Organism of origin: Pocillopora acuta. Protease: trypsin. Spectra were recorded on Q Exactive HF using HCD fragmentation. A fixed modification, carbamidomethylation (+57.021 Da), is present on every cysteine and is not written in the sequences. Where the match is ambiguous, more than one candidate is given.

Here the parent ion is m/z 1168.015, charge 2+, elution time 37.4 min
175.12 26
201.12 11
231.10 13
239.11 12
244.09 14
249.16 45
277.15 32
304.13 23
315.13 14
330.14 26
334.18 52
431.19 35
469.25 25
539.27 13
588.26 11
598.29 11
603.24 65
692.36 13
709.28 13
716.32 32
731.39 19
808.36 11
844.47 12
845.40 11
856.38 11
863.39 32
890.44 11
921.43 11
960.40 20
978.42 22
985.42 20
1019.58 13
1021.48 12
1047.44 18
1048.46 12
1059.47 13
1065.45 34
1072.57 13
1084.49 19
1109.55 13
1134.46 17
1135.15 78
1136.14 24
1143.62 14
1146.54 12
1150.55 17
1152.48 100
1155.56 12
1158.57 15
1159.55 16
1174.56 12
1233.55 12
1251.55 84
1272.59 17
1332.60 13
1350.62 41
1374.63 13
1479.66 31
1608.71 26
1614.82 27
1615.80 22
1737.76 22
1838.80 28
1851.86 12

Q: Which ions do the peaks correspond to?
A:
- 330.14: y3 +HSS
- 431.19: y4 +T
- 603.24: y6 +GD
- 716.32: y7 +I
- 863.39: y8 +F
- 978.42: y9 +D
- 1065.45: y10 +S
- 1152.48: y11 +S
- 1251.55: y12 +V
- 1350.62: y13 +V
- 1479.66: y14 +E
- 1608.71: y15 +E
- 1737.76: y16 +E
- 1838.80: y17 +T
- 277.15: b2 +YL
- 334.18: b3 +G
- 598.29: b5 +YT
- 856.38: b7 +EE
- 985.42: b8 +E
- 1084.49: b9 +V
- 960.40: y9-H2O
- 1047.44: y10-H2O
- 1134.46: y11-H2O
- 1233.55: y12-H2O
- 1332.60: y13-H2O
- 249.16: a2
- 231.10: internal-TE
- 239.11: internal-TH

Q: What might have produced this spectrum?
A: YLGYTEEEVVSSDFIGDTHSS (99%)

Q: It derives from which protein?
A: Glyceraldehyde-3-phosphate dehydrogenase (PMEA_00016227, A0AAU9X3G9, Pocillopora meandrina), residues 273 to 293.

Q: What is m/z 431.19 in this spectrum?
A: The peak at m/z 431.19 is the ion y4, which here means the last 4 residues (THSS), charge 1+.

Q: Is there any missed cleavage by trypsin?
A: Zero missed sites.

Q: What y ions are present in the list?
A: y3, y4, y6, y7, y8, y9, y10, y11, y12, y13, y14, y15, y16 and y17.